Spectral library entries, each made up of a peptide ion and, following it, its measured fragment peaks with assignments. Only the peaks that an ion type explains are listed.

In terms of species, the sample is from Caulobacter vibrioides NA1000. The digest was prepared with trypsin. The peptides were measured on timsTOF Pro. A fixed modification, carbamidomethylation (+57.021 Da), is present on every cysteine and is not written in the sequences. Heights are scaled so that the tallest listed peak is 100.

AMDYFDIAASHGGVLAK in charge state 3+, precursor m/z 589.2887
mass_to_charge 218.148 | intensity 27 | id y2
mass_to_charge 343.197 | intensity 57 | id int. IAAS
mass_to_charge 455.761 | intensity 24 | id y10 2+
mass_to_charge 512.299 | intensity 63 | id y11 2+
mass_to_charge 544.341 | intensity 48 | id y6
mass_to_charge 569.810 | intensity 21 | id y12 2+
mass_to_charge 643.344 | intensity 76 | id y13 2+
mass_to_charge 681.405 | intensity 75 | id y7
mass_to_charge 724.884 | intensity 23 | id y14 2+
mass_to_charge 768.433 | intensity 26 | id y8
mass_to_charge 782.387 | intensity 93 | id y15 2+
mass_to_charge 839.470 | intensity 80 | id y9
mass_to_charge 910.513 | intensity 100 | id y10
Probability correct: 99%

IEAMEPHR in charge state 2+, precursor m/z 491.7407
mass_to_charge 215.135 | intensity 6 | id a2
mass_to_charge 243.132 | intensity 5 | id b2
mass_to_charge 269.645 | intensity 2 | id y4 2+
mass_to_charge 314.168 | intensity 7 | id b3
mass_to_charge 332.126 | intensity 2 | id int. EAM
mass_to_charge 370.678 | intensity 5 | id y6 2+
mass_to_charge 392.204 | intensity 5 | id y3-NH3
mass_to_charge 409.228 | intensity 30 | id y3
mass_to_charge 426.189 | intensity 5 | id y7-H2O 2+
mass_to_charge 520.259 | intensity 4 | id y4-H2O
mass_to_charge 538.270 | intensity 17 | id y4
mass_to_charge 574.256 | intensity 2 | id b5
mass_to_charge 669.314 | intensity 24 | id y5
mass_to_charge 722.354 | intensity 1 | id y6-H2O
mass_to_charge 723.316 | intensity 2 | id y6-NH3
mass_to_charge 740.349 | intensity 100 | id y6
mass_to_charge 869.391 | intensity 33 | id y7
Probability correct: 99%

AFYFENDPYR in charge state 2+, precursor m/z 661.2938
mass_to_charge 219.112 | intensity 2 | id b2
mass_to_charge 283.144 | intensity 15 | id int. FY-CO
mass_to_charge 311.136 | intensity 6 | id int. FY
mass_to_charge 338.182 | intensity 4 | id y2
mass_to_charge 364.164 | intensity 2 | id b3-H2O
mass_to_charge 382.178 | intensity 12 | id b3
mass_to_charge 418.208 | intensity 6 | id y3-NH3
mass_to_charge 435.232 | intensity 51 | id y3
mass_to_charge 470.710 | intensity 8 | id y7 2+
mass_to_charge 543.729 | intensity 7 | id y8-NH3 2+
mass_to_charge 550.258 | intensity 5 | id y4
mass_to_charge 554.219 | intensity 4 | id int. YFEN
mass_to_charge 658.280 | intensity 3 | id b5
mass_to_charge 664.302 | intensity 51 | id y5
mass_to_charge 776.328 | intensity 6 | id y6-NH3
mass_to_charge 793.346 | intensity 85 | id y6
mass_to_charge 870.325 | intensity 2 | id b7-NH3
mass_to_charge 940.413 | intensity 100 | id y7
mass_to_charge 1085.468 | intensity 8 | id y8-H2O
mass_to_charge 1103.479 | intensity 92 | id y8
Probability correct: 99%